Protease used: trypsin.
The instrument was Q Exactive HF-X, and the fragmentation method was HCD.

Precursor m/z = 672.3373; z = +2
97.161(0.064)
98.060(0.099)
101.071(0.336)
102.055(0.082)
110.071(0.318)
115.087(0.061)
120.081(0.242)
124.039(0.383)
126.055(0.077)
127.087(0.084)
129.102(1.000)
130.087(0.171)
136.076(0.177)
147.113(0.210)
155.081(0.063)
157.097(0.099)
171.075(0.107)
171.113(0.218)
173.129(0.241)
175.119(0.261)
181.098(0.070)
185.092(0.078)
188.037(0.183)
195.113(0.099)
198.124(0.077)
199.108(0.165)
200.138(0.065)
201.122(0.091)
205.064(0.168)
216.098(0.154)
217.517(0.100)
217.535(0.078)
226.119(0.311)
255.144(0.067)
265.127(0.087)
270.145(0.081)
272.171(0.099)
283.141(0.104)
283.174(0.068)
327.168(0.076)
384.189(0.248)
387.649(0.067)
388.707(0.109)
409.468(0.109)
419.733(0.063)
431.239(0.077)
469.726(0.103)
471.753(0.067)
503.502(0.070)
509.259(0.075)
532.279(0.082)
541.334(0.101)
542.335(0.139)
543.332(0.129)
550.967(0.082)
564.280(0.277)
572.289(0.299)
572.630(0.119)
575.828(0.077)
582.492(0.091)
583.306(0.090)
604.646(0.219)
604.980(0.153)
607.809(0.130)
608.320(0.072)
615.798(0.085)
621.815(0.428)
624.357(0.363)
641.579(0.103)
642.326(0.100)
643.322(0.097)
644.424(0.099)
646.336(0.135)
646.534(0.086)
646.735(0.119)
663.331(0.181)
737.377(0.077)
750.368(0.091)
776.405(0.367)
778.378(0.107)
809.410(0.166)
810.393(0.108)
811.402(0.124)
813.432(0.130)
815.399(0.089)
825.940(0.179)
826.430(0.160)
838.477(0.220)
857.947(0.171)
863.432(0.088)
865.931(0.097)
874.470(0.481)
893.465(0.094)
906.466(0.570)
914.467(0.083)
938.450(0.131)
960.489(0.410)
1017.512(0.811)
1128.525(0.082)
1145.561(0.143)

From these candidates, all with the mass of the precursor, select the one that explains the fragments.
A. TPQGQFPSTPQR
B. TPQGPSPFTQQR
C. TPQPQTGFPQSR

Answer: B
Totals of matched b and y ions: 9 for A, 14 for B and 7 for C.

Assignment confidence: 99%
Assignments:
- y_1 +R, 175.12
- y_3 +QQ, 431.24
- y_4 +T, 532.28
- y_6 +PF, 776.41
- y_6++, 388.71
- y_7 +S, 863.43
- y_8 +P, 960.49
- y_9 +G, 1017.51
- y_9++, 509.26
- y_10 +Q, 1145.56
- y_11++ +P, 621.82
- b_2 +TP, 199.11
- b_3 +Q, 327.17
- b_4 +G, 384.19
- y_10-H2O++, 564.28
- b_2-H2O, 181.10
- a_2, 171.11
- prec-H2O++, 663.33
- int PQG, 283.14
- imm Q, 101.07
- imm F, 120.08